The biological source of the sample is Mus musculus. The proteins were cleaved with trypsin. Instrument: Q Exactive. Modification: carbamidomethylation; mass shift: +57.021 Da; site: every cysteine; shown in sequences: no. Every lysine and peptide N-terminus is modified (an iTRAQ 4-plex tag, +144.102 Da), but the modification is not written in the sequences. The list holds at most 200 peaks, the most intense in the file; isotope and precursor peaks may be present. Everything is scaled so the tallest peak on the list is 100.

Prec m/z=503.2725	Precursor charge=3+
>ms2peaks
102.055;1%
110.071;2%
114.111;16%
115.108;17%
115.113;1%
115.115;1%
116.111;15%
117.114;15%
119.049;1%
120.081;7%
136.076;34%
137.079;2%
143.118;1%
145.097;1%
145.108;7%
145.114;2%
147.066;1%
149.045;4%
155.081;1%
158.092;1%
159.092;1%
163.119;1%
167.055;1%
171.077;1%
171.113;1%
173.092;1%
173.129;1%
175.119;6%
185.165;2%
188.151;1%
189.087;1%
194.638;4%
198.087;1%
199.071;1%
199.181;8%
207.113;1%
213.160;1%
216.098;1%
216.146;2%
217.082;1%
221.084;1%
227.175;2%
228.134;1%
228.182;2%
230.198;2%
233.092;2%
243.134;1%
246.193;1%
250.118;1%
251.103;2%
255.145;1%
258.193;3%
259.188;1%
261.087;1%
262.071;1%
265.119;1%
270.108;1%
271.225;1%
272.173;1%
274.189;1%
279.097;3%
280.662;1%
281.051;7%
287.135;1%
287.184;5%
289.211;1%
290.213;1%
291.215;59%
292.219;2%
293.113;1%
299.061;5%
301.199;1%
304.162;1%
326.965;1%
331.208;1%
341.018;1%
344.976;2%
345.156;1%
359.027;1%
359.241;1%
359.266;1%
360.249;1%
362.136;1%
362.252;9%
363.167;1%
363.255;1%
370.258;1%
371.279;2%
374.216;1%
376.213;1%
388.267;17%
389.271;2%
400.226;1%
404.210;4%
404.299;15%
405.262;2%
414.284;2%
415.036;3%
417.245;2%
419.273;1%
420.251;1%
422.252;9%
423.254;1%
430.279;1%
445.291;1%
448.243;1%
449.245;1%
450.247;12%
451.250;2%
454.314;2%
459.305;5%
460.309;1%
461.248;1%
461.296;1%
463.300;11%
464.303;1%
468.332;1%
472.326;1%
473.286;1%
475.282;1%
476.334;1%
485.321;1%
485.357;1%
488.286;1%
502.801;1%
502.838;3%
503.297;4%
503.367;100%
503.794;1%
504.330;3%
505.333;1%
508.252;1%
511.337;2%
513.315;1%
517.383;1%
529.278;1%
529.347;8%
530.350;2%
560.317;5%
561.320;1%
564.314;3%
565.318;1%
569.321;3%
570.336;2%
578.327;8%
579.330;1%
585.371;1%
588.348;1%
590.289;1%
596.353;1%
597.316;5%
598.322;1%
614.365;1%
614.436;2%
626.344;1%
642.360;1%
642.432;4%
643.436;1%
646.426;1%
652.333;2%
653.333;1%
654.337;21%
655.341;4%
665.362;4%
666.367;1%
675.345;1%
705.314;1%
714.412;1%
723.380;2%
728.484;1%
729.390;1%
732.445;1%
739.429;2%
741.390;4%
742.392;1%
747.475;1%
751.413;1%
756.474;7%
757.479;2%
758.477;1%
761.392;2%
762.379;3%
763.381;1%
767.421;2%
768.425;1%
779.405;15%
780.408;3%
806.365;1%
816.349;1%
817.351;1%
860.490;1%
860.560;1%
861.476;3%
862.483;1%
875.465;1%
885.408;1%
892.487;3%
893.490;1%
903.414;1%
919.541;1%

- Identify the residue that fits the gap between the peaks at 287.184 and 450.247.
  A gap of 163.063 fits tyrosine (Y), residue mass 163.063.

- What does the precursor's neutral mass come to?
  Mass (neutral) 1506.796 Da, computed as (m/z − 1.00728) × 3.

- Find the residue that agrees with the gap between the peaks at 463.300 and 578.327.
  The residue mass of aspartate (D) is 115.027, which matches the gap of 115.027.

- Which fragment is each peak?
  114.11	reporter ion
115.11	reporter ion
115.11	reporter ion
115.12	reporter ion
116.11	reporter ion
117.11	reporter ion
120.08	imm F
136.08	imm Y
137.08	imm Y isotope
143.12	internal GI-CO
145.10	internal TA-CO
145.11	intact tag
155.08	internal TA-H2O
171.11	internal GI
173.09	internal TA
188.15	a1+
189.09	internal DT-CO
199.07	internal DT-H2O
216.15	b1+
217.08	internal DT
251.10	internal YD-CO
259.19	a2+
274.19	y1-NH3+
279.10	internal YD
280.66	y4-H2O++
287.18	b2+
291.22	y1+
292.22	y1+ isotope
362.25	y2+
363.26	y2+ isotope
422.25	a3+
423.25	a3+ isotope
445.29	y3-H2O+
450.25	b3+
451.25	b3+ isotope
463.30	y3+
464.30	y3+ isotope
560.32	y4-H2O+
561.32	y4-H2O+ isotope
569.32	a4+
578.33	y4+
579.33	y4+ isotope
597.32	b4+
598.32	b4+ isotope
626.34	a5+
654.34	b5+
655.34	b5+ isotope
723.38	y5-H2O+
739.43	a6+
741.39	y5+
742.39	y5+ isotope
767.42	b6+
768.43	b6+ isotope

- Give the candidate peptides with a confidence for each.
  AAYFGIYDTAK (prob. 99%)

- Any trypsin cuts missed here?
  Count: 0.

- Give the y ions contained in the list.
  y1, y2, y3, y4 and y5.

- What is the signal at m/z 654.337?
  Peak at m/z 654.337, assigned b5+: the first 5 residues (AAYFG), charge 1+.

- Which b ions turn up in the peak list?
  b1, b2, b3, b4, b5 and b6.